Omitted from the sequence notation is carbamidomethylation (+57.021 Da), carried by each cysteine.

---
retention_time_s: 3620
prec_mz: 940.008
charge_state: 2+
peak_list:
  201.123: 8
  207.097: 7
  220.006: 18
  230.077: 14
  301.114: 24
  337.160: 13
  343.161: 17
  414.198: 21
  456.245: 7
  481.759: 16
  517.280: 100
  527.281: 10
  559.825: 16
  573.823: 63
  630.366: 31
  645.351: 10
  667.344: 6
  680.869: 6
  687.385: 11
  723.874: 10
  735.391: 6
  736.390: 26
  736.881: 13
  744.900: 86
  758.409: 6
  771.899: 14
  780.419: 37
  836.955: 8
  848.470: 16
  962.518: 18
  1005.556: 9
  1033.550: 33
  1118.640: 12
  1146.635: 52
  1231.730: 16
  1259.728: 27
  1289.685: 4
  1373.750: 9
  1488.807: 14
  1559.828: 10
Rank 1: AQHIRELNALLNDAIST, probability 99%
Matched intensity: 88%; Taxon: Drosophila melanogaster; Observed mass: 1878.001 Da
Ions assigned: 201.123 is int IS, 207.097 is y2, 230.077 is int ND, 301.114 is int NDA, 337.160 is b3, 343.161 is int LND, 414.198 is int LNDA, 456.245 is int LLND, 481.759 is b8 2+, 517.280 is b9 2+, 573.823 is b10 2+, 630.366 is b11 2+, 687.385 is b12 2+, 735.391 is b6, 736.390 is b13-NH3 2+, 744.900 is b13 2+, 771.899 is b14-NH3 2+, 780.419 is b14 2+, 836.955 is b15 2+, 848.470 is b7, 962.518 is b8, 1005.556 is a9, 1033.550 is b9, 1118.640 is a10, 1146.635 is b10, 1231.730 is a11, 1259.728 is b11, 1373.750 is b12, 1488.807 is b13, 1559.828 is b14

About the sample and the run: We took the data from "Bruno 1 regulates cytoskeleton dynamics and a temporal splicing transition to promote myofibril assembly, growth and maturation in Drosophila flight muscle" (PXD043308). The sample derives from Drosophila melanogaster. The sample: material: flight muscle. The peptides result from digestion with trypsin. Spectra were acquired by HCD fragmentation; the instrument was Q Exactive HF.